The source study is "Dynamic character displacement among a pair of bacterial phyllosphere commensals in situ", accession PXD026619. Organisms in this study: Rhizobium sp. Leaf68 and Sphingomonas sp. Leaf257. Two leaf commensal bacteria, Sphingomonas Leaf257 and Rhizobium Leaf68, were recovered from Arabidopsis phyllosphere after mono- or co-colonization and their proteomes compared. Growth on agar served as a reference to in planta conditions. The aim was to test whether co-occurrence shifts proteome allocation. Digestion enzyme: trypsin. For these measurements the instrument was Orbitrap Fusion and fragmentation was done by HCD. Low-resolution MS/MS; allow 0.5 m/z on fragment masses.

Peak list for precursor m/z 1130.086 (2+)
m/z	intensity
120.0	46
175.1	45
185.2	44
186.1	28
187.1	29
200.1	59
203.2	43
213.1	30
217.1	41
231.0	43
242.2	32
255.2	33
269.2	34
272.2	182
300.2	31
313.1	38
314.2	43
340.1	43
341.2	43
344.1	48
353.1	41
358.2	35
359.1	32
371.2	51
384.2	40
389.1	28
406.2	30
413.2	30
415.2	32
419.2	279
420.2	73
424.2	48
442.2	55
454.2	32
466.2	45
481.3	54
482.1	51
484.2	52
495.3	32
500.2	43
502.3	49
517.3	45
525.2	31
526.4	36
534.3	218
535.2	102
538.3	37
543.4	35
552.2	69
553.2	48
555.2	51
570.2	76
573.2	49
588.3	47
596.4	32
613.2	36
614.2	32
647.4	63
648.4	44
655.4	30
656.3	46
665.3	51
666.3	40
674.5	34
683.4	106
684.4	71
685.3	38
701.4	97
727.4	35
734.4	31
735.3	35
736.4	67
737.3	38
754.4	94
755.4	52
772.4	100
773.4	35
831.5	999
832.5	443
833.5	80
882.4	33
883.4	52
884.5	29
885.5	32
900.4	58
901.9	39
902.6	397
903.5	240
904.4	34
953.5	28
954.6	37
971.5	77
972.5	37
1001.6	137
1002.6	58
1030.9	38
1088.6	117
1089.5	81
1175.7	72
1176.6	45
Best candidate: AQGTTELAQALSSVAPSIDFPR - confident
Mods: none
Formula: C98H159N27O34
Calculated monoisotopic mass: 2258.1543 Da
Intensity explained: 66%
Protein match: TonB-dependent receptor (N4G62_01805, A0ABU5LLF3)
Position in protein: 77-98
Interpreted peaks:
m/z 120.0: immonium F
m/z 175.1: y1+
m/z 200.1: b2+
m/z 255.2: y2-NH3+
m/z 272.2: y2+
m/z 340.1: b4-H2O+
m/z 358.2: b4+
m/z 419.2: y3+
m/z 420.2: y3+ isotope
m/z 442.2: b5-NH3+
m/z 517.3: y4-NH3+
m/z 534.3: y4+
m/z 535.2: y4+ isotope
m/z 570.2: b6-H2O+
m/z 588.3: b6+
m/z 647.4: y5+
m/z 683.4: b7-H2O+
m/z 701.4: b7+
m/z 734.4: y6+
m/z 754.4: b8-H2O+
m/z 772.4: b8+
m/z 773.4: b8+ isotope
m/z 831.5: y7+
m/z 832.5: y7+ isotope
m/z 882.4: b9-H2O+
m/z 883.4: b9-NH3+
m/z 885.5: y8-NH3+
m/z 900.4: b9+
m/z 902.6: y8+
m/z 903.5: y8+ isotope
m/z 953.5: b10-H2O+
m/z 971.5: b10+
m/z 972.5: b10+ isotope
m/z 1001.6: y9+
m/z 1002.6: y9+ isotope
m/z 1088.6: y10+
m/z 1089.5: y10+ isotope
m/z 1175.7: y11+
m/z 1176.6: y11+ isotope